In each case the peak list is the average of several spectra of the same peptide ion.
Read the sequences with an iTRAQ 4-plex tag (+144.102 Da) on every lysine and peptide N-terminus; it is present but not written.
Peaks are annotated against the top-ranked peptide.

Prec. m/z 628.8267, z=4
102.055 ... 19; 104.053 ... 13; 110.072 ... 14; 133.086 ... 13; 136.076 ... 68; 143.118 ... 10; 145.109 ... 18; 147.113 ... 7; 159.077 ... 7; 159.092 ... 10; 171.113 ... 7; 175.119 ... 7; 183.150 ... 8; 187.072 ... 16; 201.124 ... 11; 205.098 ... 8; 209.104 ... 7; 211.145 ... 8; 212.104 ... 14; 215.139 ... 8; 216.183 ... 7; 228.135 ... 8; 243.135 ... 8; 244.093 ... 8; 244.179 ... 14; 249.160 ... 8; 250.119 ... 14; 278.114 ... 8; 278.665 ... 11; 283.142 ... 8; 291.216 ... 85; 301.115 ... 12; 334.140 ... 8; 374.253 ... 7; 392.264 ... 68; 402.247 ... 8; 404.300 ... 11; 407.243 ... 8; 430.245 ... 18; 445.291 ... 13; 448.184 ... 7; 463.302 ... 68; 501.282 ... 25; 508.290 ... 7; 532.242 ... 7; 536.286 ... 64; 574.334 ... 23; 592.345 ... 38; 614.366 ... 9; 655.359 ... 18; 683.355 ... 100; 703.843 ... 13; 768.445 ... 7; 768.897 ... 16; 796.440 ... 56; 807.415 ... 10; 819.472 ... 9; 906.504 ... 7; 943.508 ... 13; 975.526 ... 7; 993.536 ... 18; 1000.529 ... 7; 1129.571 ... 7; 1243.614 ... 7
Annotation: 291.216: y1 +K | 392.264: y2 +T | 463.302: y3 +A | 592.345: y4 +E | 819.472: y7 +GGL | 906.504: y8 +S | 993.536: y9 +S | 244.179: b1 +V | 407.243: b2 +Y | 536.286: b3 +E | 683.355: b4 +F | 796.440: b5 +I | 943.508: b6 +F | 1000.529: b7 +G | 1129.571: b8 +E | 1243.614: b9 +N | 374.253: y2-H2O | 445.291: y3-H2O | 574.334: y4-H2O | 975.526: y9-H2O | 216.183: a1 | 508.290: a3 | 655.359: a4 | 768.445: a5 | 143.118: int(GL-CO) | 159.077: int(GE-CO) | 171.113: int(GL) | 187.072: int(GE) | 201.124: int(IS) | 205.098: int(FG) | 215.139: int(LE-CO) | 228.135: int(GGL) | 243.135: int(LE) | 244.093: int(EN) | 250.119: int(NY-CO) | 278.114: int(NY) | 301.115: int(GEN) | 334.140: int(FGE) | 448.184: int(FGEN) | 102.055: immonium E | 136.076: immonium Y | 145.109: cleaved tag
Peptide matches:
1) VYEFIFGENYISSGGLEATK [0.99]
Backbone bonds with an ion: 16 of 19
Species: Plasmodium falciparum

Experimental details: Taxon: Plasmodium falciparum. The experiment used HCD for fragmentation.